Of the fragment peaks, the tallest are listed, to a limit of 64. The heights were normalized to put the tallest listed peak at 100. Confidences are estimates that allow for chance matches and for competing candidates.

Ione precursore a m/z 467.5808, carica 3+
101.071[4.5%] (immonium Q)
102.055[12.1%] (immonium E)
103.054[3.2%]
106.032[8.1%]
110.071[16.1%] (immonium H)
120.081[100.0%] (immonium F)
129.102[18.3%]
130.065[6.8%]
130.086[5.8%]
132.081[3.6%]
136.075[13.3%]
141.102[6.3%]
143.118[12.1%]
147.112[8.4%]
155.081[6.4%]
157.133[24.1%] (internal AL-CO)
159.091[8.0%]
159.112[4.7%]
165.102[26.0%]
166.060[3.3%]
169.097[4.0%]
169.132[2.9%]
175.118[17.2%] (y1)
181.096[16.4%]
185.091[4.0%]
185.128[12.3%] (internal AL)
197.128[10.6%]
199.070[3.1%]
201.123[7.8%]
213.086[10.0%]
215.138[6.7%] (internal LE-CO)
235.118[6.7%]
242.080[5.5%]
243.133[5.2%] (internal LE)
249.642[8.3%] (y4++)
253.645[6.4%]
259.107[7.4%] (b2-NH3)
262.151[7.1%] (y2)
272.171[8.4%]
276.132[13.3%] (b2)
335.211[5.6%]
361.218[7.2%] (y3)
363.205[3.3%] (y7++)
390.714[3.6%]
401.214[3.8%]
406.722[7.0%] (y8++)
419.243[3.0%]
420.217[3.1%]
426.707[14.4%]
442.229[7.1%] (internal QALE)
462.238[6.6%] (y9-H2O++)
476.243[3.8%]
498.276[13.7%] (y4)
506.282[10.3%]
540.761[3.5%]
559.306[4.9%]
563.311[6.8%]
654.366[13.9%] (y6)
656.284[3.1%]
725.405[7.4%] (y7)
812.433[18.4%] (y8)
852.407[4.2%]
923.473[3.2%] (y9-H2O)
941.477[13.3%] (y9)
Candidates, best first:
- FQALESAGVHVSR	99%
Elemental formula: C61H97N19O19 | Mass error: -0.2 ppm | Intensity explained: 54% | Backbone bonds with an ion: 9 of 12 | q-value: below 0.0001 | Protein: Succinate--CoA ligase [ADP-forming] subunit alpha, mitochondrial (SCS-alpha, B7G0K7) | Position in protein: 270-282 | Organism: Phaeodactylum tricornutum | Order not fixed by the main ion series: F1-Q2, A3-L4, G8-V9

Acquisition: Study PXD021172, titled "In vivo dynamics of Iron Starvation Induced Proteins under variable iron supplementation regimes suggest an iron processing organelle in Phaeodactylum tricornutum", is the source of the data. The biological source of the sample is Phaeodactylum tricornutum. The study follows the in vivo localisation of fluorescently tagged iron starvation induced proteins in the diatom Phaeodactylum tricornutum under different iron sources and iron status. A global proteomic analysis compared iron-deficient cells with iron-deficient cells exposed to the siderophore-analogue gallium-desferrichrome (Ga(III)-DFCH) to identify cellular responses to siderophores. The sample: material: cells. Enzyme used for proteolysis: trypsin. Analysis was carried out on Q Exactive Plus.